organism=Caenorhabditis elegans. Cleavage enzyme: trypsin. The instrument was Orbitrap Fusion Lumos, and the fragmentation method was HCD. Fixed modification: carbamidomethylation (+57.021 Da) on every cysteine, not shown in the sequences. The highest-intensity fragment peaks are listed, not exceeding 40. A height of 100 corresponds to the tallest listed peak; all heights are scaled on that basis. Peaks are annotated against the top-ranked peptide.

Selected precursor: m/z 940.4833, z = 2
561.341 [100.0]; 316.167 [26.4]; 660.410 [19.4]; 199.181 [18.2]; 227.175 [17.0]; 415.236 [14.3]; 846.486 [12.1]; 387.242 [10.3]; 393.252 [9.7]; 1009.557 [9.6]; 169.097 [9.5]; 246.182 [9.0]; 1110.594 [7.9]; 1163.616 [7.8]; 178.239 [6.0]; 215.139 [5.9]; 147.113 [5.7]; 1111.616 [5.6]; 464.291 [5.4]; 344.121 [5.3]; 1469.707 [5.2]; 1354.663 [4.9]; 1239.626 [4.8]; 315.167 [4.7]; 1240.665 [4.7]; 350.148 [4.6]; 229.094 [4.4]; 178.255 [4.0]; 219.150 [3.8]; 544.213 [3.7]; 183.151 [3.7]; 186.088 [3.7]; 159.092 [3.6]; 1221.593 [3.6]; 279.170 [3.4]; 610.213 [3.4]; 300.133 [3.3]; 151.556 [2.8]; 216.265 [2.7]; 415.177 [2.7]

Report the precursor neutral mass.
1878.952 Da, the result of (m/z minus 1.00728) times 2.

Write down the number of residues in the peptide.
Residue count: 16.

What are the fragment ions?
147.113 [y1]; 246.182 [y2]; 393.252 [y3]; 464.291 [y4]; 561.341 [y5]; 660.410 [y6]; 846.486 [y7]; 1009.557 [y8]; 1110.594 [y9]; 1239.626 [y10]; 1354.663 [y11]; 227.175 [b2]; 1469.707 [b13-H2O]; 199.181 [a2]; 169.097 [internal PA]; 186.088 [internal AN]; 229.094 [internal NN]; 300.133 [internal ANN]; 316.167 [internal PAF]; 344.121 [internal NND]; 350.148 [internal YW]; 415.236 [internal VPAF]; 159.092 [W immonium]

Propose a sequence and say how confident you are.
LLANNDETYWVPAFVK
P(correct): 99%

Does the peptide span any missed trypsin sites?
There are none.